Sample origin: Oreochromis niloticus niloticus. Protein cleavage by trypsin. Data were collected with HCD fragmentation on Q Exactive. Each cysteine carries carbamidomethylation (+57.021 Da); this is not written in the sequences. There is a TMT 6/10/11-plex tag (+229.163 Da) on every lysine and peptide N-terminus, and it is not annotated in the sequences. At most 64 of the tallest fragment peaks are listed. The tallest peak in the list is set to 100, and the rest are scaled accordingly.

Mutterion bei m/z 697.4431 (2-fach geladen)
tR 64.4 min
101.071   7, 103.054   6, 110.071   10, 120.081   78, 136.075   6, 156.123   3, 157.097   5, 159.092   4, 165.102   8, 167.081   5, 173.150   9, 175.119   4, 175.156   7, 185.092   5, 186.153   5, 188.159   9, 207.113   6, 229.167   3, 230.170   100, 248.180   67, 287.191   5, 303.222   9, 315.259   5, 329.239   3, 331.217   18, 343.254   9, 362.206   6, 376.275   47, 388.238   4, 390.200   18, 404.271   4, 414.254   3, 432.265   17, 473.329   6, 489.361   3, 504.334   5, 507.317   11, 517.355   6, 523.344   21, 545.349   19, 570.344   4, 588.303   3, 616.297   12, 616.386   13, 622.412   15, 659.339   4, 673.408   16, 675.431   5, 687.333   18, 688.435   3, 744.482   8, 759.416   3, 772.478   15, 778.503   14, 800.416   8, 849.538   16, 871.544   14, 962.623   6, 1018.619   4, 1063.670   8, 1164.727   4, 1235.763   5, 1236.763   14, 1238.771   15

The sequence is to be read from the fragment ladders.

Precursor neutral mass is 1392.872 Da (m/z 697.4431, charge state 2+).

We read the y series from the C-terminus, starting from water plus a proton (19.018):
y1 376.275: +357.257 = K(+229.16)
y2 523.344: +147.069 = F
y3 622.412: +99.068 = V
y ion 778.503: +156.091 = a gap, perhaps R, or G + V
y ion 849.538: +71.035 = A
y ion 962.623: +113.085 = L/I
y ion 1063.670: +101.047 = T
Beyond the last y ion, up to the whole peptide (MH+): 330.21 = T with the terminal +229.16

With a proton (1.007) as the starting point, the b ladder from the N-terminus reads:
b1 331.217: +330.210 = T with the terminal +229.16
b2 432.265: +101.048 = T
b3 545.349: +113.084 = L/I
b4 616.386: +71.037 = A
b5 673.408: +57.022 = G
b6 772.478: +99.070 = V
b7 871.544: +99.066 = V
b8 1018.619: +147.075 = F
Subtract the last b ion from the whole peptide (MH+, less water): 357.25 = K(+229.16)

Record: peptide TTIAGVVFK, matched; mass 1392.875 Da, calculated. The mass differences alone cannot distinguish L from I.

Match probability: 99%
Fragment matches: [(120.081, "immonium F"), (157.097, "GV internal"), (230.170, "cleaved tag"), (303.222, "a1"), (331.217, "b1"), (376.275, "y1"), (404.271, "a2"), (414.254, "b2-H2O"), (432.265, "b2"), (517.355, "a3"), (523.344, "y2"), (545.349, "b3"), (616.386, "b4"), (622.412, "y3"), (673.408, "b5"), (688.435, "parent-H2O^2"), (744.482, "a6"), (772.478, "b6"), (778.503, "y5"), (849.538, "y6"), (871.544, "b7"), (962.623, "y7"), (1018.619, "b8"), (1063.670, "y8")]